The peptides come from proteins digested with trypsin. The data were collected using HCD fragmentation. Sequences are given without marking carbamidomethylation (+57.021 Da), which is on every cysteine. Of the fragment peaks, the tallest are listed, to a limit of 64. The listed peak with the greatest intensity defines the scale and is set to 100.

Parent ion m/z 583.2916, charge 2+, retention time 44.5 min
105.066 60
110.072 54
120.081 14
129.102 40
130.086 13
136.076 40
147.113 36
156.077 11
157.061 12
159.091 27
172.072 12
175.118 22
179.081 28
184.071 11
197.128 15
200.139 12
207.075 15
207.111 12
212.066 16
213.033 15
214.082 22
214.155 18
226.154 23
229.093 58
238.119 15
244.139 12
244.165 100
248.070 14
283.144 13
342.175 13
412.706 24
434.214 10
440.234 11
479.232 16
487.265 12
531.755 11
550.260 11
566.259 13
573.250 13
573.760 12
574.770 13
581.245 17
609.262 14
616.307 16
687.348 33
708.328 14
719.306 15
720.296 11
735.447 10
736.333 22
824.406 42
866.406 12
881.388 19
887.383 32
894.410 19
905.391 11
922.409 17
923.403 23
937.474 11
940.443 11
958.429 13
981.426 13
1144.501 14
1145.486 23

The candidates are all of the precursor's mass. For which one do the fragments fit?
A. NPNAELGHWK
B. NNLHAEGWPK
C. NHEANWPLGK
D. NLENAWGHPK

B, i.e. NNLHAEGWPK. Matched b and y ions: 1 for A, 13 for B, 1 for C and 3 for D.

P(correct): 0.99
Assigned peaks: y1 147.113, y2 244.165, y4 487.265, y5 616.307, y6 687.348, y7 824.406, y7 2+ 412.706, y8 937.474, b2 229.093, b3 342.175, b4 479.232, b7 736.333, b8 922.409, y1-H2O 129.102, y1-NH3 130.086, y2-H2O 226.154, b2-NH3 212.066, b7-NH3 719.306, b8-NH3 905.391, precursor-NH3 2+ 574.770, H immonium 110.072, W immonium 159.091